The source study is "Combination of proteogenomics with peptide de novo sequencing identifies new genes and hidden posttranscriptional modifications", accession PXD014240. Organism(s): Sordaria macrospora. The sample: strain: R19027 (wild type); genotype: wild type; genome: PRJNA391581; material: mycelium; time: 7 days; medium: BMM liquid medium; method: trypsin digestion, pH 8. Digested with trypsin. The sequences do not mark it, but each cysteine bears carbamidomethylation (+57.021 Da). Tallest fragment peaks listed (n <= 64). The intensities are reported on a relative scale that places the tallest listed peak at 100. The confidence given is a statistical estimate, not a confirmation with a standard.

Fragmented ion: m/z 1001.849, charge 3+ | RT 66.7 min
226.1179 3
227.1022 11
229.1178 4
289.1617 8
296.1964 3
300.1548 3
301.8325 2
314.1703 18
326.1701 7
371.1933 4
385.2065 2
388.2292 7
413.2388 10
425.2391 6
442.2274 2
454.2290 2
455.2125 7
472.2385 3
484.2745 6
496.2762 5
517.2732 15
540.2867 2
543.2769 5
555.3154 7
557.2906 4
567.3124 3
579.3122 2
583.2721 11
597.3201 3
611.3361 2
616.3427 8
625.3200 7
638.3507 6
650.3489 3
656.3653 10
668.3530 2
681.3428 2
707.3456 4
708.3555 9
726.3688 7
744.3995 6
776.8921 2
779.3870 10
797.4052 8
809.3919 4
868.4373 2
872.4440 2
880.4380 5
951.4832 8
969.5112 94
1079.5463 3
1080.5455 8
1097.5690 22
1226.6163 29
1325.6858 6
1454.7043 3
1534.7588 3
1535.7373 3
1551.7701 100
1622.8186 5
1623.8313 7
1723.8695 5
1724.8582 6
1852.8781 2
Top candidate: AIEVAATPVVEAETAPEVEQPQQVEVNR (99%)
Modified residues: none; Formula: C129H211N35O47; Monoisotopic mass: 3002.5197 Da; Cleavages seen: 20 of 27; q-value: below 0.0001; From protein: Uncharacterized protein (SMACR_08204, A0A8S8ZES2)
Annotated peaks:
- 1551.7701: y13
- 969.5112: y8
- 1226.6163: y10
- 1097.5690: y9
- 314.1703: b3
- 517.2732: y4
- 583.2721: internal PEVEQ
- 227.1022: internal PE
- 656.3653: b7
- 413.2388: b4
- 616.3427: y5
- 1080.5455: y9-NH3
- 951.4832: y8-H2O
- 289.1617: y2
- 625.3200: internal PVVEAE
- 388.2292: y3
- 326.1701: internal PEV
- 1623.8313: y14 13C
- 455.2125: internal PEVE
- 555.3154: b6
- 1325.6858: y11
- 744.3995: y6
- 425.2391: internal PVVE
- 638.3507: b7-H2O
- 1724.8582: y15 13C
- 484.2745: b5
- 1622.8186: y14
- 496.2762: internal PVVEA
- 1723.8695: y15
- 371.1933: internal EVAA
- 229.1178: internal EV
- 1534.7588: y13-NH3
- 296.1964: internal PVV
- 300.1548: internal EVA
- 1454.7043: y12
- 1079.5463: y9-H2O
- 226.1179: internal QP
- 454.2290: internal VEQP
- 872.4440: y7
- 442.2274: internal VEVN
- 540.2867: y9-H2O^2
- 1852.8781: y16